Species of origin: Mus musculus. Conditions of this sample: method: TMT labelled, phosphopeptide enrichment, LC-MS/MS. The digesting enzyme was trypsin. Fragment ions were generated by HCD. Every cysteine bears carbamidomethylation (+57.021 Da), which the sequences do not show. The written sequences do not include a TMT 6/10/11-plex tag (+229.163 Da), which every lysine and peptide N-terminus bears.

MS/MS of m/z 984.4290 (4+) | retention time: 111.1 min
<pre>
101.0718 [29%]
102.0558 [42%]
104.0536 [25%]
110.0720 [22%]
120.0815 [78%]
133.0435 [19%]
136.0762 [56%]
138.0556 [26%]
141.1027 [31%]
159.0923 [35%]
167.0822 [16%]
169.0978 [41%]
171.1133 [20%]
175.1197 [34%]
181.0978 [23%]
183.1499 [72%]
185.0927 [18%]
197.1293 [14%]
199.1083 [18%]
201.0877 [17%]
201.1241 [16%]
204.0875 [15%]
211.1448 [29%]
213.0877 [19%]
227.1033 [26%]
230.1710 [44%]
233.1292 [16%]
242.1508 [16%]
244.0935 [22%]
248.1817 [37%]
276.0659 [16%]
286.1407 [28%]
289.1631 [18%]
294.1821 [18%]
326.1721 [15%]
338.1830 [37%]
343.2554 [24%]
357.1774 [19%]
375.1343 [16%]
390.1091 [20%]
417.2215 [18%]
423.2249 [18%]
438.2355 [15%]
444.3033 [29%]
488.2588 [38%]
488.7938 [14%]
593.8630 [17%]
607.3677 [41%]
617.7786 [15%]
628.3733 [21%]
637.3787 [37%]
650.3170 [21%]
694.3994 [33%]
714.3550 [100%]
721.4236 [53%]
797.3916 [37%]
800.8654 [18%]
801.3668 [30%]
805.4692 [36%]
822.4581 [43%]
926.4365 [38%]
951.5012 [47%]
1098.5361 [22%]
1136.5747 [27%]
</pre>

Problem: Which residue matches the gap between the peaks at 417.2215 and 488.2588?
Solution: With a residue mass of 71.0371, alanine (A) matches the gap of 71.0373.

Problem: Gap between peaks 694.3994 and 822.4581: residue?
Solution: Observed 128.0587, residue mass 128.0586, matched to glutamine (Q).

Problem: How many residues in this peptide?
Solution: A total of 30 residues.

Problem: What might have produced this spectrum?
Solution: LTYSQEM[Oxidation]CDNIQDMLGDLFT[Phospho]PIET[Phospho]PEAQNR
Confidence: near certain

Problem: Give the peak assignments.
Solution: 101.0718 -> imm(Q); 102.0558 -> imm(E); 104.0536 -> imm(M); 120.0815 -> imm(F); 133.0435 -> imm(C(cam)); 136.0762 -> imm(Y); 175.1197 -> y1; 230.1710 -> intact tag; 286.1407 -> int(LGD); 289.1631 -> y2; 343.2554 -> b1; 357.1774 -> int(IQD); 375.1343 -> int(QDM); 390.1091 -> int(CDN); 417.2215 -> y3; 444.3033 -> b2; 488.2588 -> y4; 607.3677 -> b3; 617.7786 -> y10²⁺; 694.3994 -> b4; 714.3550 -> y6; 797.3916 -> y7-H3PO4; 822.4581 -> b5; 926.4365 -> y8-H3PO4; 951.5012 -> b6; 1098.5361 -> b7; 1136.5747 -> y10-H3PO4

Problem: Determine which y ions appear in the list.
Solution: y1, y2, y3, y4, y6 and y10.

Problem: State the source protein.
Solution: Syntaxin-binding protein 5-like (Stxbp5l, Q5DQR4), residues 1050 to 1079.

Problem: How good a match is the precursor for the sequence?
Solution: Compared with the calculated m/z (984.4261), the error amounts to +3.0 ppm.

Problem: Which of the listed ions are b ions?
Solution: b1, b2, b3, b4, b5, b6 and b7.